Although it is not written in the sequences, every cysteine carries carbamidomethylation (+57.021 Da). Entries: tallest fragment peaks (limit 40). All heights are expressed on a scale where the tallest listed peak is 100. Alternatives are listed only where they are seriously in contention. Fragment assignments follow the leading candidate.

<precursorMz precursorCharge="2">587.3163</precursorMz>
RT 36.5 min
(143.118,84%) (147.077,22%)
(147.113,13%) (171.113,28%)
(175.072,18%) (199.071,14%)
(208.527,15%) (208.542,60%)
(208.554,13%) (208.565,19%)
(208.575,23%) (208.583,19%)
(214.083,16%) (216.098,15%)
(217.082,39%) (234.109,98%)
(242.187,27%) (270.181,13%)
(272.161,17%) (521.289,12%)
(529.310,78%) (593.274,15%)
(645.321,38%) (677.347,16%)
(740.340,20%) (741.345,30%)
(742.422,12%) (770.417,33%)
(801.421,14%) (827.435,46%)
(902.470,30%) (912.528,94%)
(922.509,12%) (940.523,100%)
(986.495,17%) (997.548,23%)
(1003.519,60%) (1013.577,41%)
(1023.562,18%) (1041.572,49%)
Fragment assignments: [(234.109, "y2 +TN"), (645.321, "y7"), (801.421, "y8 +R"), (902.470, "y9 +T"), (1003.519, "y10 +T"), (171.113, "b2 +GL"), (272.161, "b3 +T"), (529.310, "b5 +TR"), (770.417, "b8 +PGS"), (827.435, "b9 +G"), (940.523, "b10 +L"), (1041.572, "b11 +T"), (521.289, "b11^2"), (216.098, "y2-H2O"), (217.082, "y2-NH3"), (986.495, "y10-NH3"), (922.509, "b10-H2O"), (1023.562, "b11-H2O"), (143.118, "a2"), (742.422, "a8"), (912.528, "a10"), (1013.577, "a11")]
Peptide: GLTTRPGSGLTN (confidence 0.99)
Modifications: none | Calculated monoisotopic mass: 1172.6149 Da | Error: +2.6 ppm | Bond coverage: 8 of 11 | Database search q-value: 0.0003 | Protein: Amyloid-beta precursor protein (App, P12023) | Protein positions: 649-660 | Organism: Mus musculus | Peptide ends: one end was not made by the enzyme | Order not fixed by the main ion series: G1-L2, P6-S8

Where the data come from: Organism of origin: Mus musculus. Experimental condition: material: cerebrospinal fluid. Digestion of the proteins employed trypsin. Spectra were acquired by HCD fragmentation; the instrument was Q Exactive HF.